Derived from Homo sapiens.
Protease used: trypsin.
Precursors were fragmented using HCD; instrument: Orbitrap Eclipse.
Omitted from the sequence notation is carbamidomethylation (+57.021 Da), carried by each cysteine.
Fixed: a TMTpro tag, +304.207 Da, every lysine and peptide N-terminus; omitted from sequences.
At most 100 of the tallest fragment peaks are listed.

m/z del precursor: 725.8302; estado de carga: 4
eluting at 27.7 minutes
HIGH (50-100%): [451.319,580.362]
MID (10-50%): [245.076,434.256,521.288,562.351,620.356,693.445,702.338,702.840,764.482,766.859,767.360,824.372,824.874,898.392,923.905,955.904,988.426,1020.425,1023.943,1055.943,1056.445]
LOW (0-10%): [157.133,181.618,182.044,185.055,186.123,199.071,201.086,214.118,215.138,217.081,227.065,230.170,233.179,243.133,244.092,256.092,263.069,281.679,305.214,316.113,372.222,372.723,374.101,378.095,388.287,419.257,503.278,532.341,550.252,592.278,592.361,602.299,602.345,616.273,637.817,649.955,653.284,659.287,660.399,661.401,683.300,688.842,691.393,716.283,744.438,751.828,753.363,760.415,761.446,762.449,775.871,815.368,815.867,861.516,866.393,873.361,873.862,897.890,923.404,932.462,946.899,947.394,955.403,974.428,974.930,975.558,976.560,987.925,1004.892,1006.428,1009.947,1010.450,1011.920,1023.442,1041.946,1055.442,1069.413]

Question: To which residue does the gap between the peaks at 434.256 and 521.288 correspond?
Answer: The two peaks differ by 87.032; this matches serine (S), residue mass 87.032.

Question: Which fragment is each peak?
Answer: 201.086: AE internal, 215.138: IE-CO internal, 217.081: ED-CO internal, 227.065: ED-H2O internal, 243.133: IE internal, 245.076: ED internal, 263.069: DM[+15.9949] internal, 281.679: y(2)-H2O++, 305.214: intact tag, 316.113: DEA internal, 378.095: DM[+15.9949]D internal, 434.256: b(1), 451.319: y(1), 503.278: b(2)-H2O, 521.288: b(2), 562.351: y(2)-H2O, 580.362: y(2), 592.361: a(3), 602.299: b(9)-H3PO4++, 602.345: b(3)-H2O, 620.356: b(3), 637.817: b(10)-H3PO4++, 691.393: b(4), 693.445: y(3), 702.338: b(11)-H3PO4++, 702.840: b(11)-H3PO4++ iso1, 760.415: b(5)-H3PO4, 764.482: y(4), 766.859: b(12)-H3PO4++, 767.360: b(12)-H3PO4++ iso1, 824.372: b(13)-H3PO4++, 824.874: b(13)-H3PO4++ iso1, 873.361: b(13)++, 873.862: b(13)++ iso1, 897.890: b(14)-H3PO4++, 932.462: b(7)-H3PO4, 955.403: b(15)-H3PO4++, 1055.442: b(17)-H3PO4++

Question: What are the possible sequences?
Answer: ESVAS[+79.9663]GDDRAEEDM[+15.9949]DEAIEK 99%

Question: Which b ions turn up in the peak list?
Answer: b1, b2, b3, b4 and b13.

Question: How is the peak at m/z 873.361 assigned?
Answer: The peak at m/z 873.361 is b(13)++: the first 13 residues (ESVASGDDRAEED), charge 2+.

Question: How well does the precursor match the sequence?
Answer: Using the theoretical m/z of 725.8305, one obtains an error of -0.4 ppm.